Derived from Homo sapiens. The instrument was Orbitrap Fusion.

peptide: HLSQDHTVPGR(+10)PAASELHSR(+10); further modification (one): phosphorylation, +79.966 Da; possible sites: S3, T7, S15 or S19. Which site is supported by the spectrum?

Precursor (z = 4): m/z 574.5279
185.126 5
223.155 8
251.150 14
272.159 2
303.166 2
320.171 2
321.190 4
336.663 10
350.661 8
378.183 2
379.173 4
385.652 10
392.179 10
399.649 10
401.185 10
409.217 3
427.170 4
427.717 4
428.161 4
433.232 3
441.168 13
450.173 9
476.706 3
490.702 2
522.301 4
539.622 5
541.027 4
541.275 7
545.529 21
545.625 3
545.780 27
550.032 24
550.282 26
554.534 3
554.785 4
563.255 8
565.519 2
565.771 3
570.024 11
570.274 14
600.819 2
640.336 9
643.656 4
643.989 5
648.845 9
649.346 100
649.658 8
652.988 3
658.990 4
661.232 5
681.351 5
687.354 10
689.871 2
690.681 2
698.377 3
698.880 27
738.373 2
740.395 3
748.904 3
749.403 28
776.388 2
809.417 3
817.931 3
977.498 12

HLS(ph)QDHTVPGR(+10)PAASELHSR(+10), modified at S3. S3, not T7, is consistent with b6^2 at 399.649, b5 at 661.232 and y14^2 at 749.403. Modification at S3 explains y12^2 at 649.346, y13^2 at 698.880 and y14^2 at 749.403; modification at S15 does not. y12^2 at 649.346, y13^2 at 698.880 and y14^2 at 749.403 will fit S3 but will not fit S19.

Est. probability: 0.99
Identified fragments: 649.346 [y12^2] | 749.403 [y14^2] | 698.880 [y13^2] | 550.282 [prec-H3PO4^4 M+1] | 550.032 [prec-H3PO4^4] | 570.274 [prec-NH3^4] | 251.150 [b2] | 441.168 [b7-H2O^2] | 977.498 [y9] | 570.024 [prec-H2O^4] | 399.649 [b6^2] | 401.185 [b7-H3PO4^2] | 640.336 [y12-H2O^2] | 450.173 [b7^2] | 223.155 [a2] | 350.661 [b6-H3PO4^2] | 563.255 [b5-H3PO4] | 185.126 [y1] | 661.232 [b5] | 321.190 [internal PGR(+10)] | 522.301 [y4] | 545.625 [y15^3] | 409.217 [y3] | 433.232 [y12^3] | 740.395 [y14-H2O^2] | 817.931 [y15^2] | 809.417 [y7] | 320.171 [b3-H3PO4] | 600.819 [y11^2] | 738.373 [y6] | 272.159 [y2] | 490.702 [b8-H2O^2] | 689.871 [y13-H2O^2]